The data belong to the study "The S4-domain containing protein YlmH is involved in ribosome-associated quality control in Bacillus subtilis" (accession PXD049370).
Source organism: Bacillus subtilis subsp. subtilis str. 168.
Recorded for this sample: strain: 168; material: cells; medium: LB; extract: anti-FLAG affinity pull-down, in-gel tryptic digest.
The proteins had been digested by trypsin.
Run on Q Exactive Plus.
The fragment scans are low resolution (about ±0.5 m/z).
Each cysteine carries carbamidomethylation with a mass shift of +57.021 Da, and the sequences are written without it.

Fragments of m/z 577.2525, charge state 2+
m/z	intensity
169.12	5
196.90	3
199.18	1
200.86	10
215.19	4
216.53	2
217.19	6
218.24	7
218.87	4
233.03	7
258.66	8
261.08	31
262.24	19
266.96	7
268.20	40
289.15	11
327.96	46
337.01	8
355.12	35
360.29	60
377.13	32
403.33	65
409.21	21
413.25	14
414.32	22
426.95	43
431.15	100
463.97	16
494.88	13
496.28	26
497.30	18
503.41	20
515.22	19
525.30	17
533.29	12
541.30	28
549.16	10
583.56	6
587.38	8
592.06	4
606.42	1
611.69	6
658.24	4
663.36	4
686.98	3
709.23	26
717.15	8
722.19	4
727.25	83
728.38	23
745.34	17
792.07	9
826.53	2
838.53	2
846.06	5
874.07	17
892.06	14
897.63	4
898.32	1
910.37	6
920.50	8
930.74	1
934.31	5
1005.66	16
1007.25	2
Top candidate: [+27.9949]-LDAVCASM[+15.9949]SR 90%
Modifications: formylation on the N-terminus and oxidation on M8 | Theoretical neutral mass: 1152.4903 Da | Intensity explained: 28% | Bonds covered: 5 of 9 | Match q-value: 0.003 | Protein: Ribosome-associated protein quality control protein P2 (rqcP2, P71020) | Protein positions: 183-192 | Protein's organism: Bacillus subtilis | Measured neutral mass: 1152.490 Da | Stretches of unproven order: L1-A3, M8-R10
Peak identities: 327.96 -> b3, 409.21 -> y3 or b4-H2O, 426.95 -> b4, 496.28 -> y4, 587.38 -> b5, 658.24 -> b6, 709.23 -> y6-H2O, 727.25 -> y6, 728.38 -> y6 M+1, 745.34 -> b7, 826.53 -> y7